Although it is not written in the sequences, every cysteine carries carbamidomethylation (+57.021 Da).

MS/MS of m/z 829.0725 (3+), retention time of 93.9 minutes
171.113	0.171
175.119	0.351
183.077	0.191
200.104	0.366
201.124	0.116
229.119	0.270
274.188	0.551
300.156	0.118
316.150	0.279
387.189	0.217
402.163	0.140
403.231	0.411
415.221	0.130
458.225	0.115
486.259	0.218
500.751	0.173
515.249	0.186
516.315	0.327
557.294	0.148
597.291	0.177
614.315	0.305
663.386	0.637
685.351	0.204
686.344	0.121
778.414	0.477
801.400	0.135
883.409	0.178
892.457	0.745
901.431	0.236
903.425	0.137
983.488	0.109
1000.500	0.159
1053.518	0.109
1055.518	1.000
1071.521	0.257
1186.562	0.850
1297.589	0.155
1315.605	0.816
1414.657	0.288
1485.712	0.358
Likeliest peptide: AQSDLVASEVAVEMYNDFLEVR, probability 99%
Mods: none
Monoisotopic mass: 2484.1843 Da
Mass error: +4.6 ppm
Measured neutral mass: 2484.196 Da
Residues whose order the peaks leave open: A1-Q2, S3-D4, S8-E9
Peak labels:
* 171.11 = internal VA
* 175.12 = y1+
* 183.08 = b2-NH3+
* 200.10 = b2+
* 201.12 = internal DL-CO
* 229.12 = internal DL
* 274.19 = y2+
* 300.16 = internal EVA
* 316.15 = internal SDL
* 387.19 = internal VASE
* 402.16 = b4+
* 403.23 = y3+
* 415.22 = internal SDLV
* 515.25 = b5+
* 516.32 = y4+
* 597.29 = b6-NH3+
* 614.32 = b6+
* 663.39 = y5+
* 685.35 = b7+
* 778.41 = y6+
* 883.41 = b9-H2O+
* 892.46 = y7+
* 901.43 = b9+
* 1000.50 = b10+
* 1053.52 = b11-H2O+
* 1055.52 = y8+
* 1071.52 = b11+
* 1186.56 = y9+
* 1297.59 = y10-H2O+
* 1315.61 = y10+
* 1414.66 = y11+
* 1485.71 = y12+

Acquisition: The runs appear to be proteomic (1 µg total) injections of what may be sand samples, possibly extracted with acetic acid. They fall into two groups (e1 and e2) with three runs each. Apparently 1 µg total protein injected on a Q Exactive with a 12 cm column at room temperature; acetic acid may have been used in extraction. The digest was prepared with trypsin. Fragmentation method: HCD.